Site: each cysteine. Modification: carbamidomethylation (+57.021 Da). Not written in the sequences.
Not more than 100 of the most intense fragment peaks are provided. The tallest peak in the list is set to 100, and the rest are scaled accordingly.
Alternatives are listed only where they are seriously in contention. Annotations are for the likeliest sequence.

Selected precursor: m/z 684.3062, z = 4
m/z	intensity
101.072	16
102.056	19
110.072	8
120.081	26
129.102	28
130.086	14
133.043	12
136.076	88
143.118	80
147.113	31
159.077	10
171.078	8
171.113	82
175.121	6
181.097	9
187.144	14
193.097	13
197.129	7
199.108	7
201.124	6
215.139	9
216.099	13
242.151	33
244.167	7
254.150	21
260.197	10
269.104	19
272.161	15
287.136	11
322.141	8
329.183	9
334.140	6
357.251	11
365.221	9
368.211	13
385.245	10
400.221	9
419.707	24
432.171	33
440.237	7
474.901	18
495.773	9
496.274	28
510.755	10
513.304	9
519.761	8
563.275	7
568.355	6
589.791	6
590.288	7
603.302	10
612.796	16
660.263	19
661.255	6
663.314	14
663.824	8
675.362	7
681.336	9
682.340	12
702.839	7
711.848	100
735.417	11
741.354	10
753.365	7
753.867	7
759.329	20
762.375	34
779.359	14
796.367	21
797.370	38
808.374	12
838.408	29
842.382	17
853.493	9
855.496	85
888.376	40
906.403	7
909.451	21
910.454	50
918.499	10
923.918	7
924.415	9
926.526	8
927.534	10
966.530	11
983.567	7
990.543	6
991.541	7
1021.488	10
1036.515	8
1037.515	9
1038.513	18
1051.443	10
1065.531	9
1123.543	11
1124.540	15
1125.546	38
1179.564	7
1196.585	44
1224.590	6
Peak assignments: [(147.113, "y1"), (365.221, "y3"), (735.417, "y6"), (368.211, "y6++"), (1036.515, "y9"), (1123.543, "y10"), (1224.590, "y11"), (612.796, "y11++"), (663.314, "y12++"), (711.848, "y13++"), (474.901, "y13+++"), (762.375, "y14++"), (842.382, "y15++"), (923.918, "y16++"), (269.104, "b2"), (432.171, "b3"), (660.263, "b5"), (759.329, "b6"), (888.376, "b7"), (1051.443, "b8"), (129.102, "y1-H2O"), (130.086, "y1-NH3"), (201.124, "y2-NH3"), (702.839, "y13-H2O++"), (753.365, "y14-H2O++"), (753.867, "y14-NH3++"), (334.140, "internal DFA"), (102.056, "imm. E"), (110.072, "imm. H"), (120.081, "imm. F"), (133.043, "imm. C(cam)"), (136.076, "imm. Y"), (924.415, "y16++ isotope")]
Plausible peptides: {"MHYPMVEYCTPTTSGEDVRDFAK": "99%"}
Mass error: +3.1 ppm
Matched intensity: 38%
Backbone bonds with an ion: 15 of 22
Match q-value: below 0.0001
Precursor neutral mass: 2733.196 Da
Residues whose order the peaks leave open: M1-H2, P4-M5, G15-D17, V18-D20, F21-A22
Likely also present: AVASQLDCNFLK/2 at m/z 683.35, with b2 171.113, b3 242.151, y2 260.197, b4 329.183, y5 681.336, y6 796.367, y7 909.451, y8 1037.515, y9 1124.540

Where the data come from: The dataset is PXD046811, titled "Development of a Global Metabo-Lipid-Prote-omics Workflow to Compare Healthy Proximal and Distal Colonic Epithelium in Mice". Sample origin: Mus musculus. Conditions of this sample: genotype: wild type; health: healthy. Enzymatic digestion was performed using trypsin. Instrument: Q Exactive HF-X (fragmentation by HCD).